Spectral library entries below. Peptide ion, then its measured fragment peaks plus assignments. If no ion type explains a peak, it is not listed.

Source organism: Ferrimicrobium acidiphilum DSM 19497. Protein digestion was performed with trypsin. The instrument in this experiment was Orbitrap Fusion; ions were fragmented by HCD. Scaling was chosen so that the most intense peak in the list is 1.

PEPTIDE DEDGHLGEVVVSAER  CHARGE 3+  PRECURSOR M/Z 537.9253
171.149=0.07 = internal VV-CO
175.118=0.06 = y1
187.107=0.02 = internal VS
199.144=0.05 = internal VV
217.081=0.09 = a2
231.620=0.02 = y4^2+
245.076=0.06 = b2
281.153=0.06 = y5^2+
287.136=0.01 = y2-NH3
304.161=0.04 = y2
310.115=0.03 = internal DGH
330.686=0.01 = y6^2+
375.198=0.16 = y3
423.199=0.01 = internal DGHL
427.171=0.04 = b8^2+
445.202=0.02 = y4-NH3
462.231=0.88 = y4
467.698=0.02 = b9-H2O^2+
476.705=0.05 = b9^2+
526.244=0.02 = b10^2+
543.290=0.03 = y5-H2O
544.278=0.01 = y5-NH3
554.184=0.07 = b5
561.299=1.00 = y5
639.274=0.02 = a6
642.359=0.01 = y6-H2O
660.368=0.32 = y6
667.269=0.07 = b6
675.345=0.03 = y13-H2O^2+
684.350=0.14 = y13^2+
724.291=0.04 = b7
759.435=0.04 = y7
825.334=0.03 = a8
835.321=0.03 = b8-H2O
853.332=0.58 = b8
924.405=0.07 = a9
934.390=0.05 = b9-H2O
945.499=0.06 = y9
952.400=0.91 = b9
1023.477=0.02 = a10
1033.462=0.03 = b10-H2O
1051.470=0.41 = b10
1058.581=0.03 = y10
Estimated probability: 99%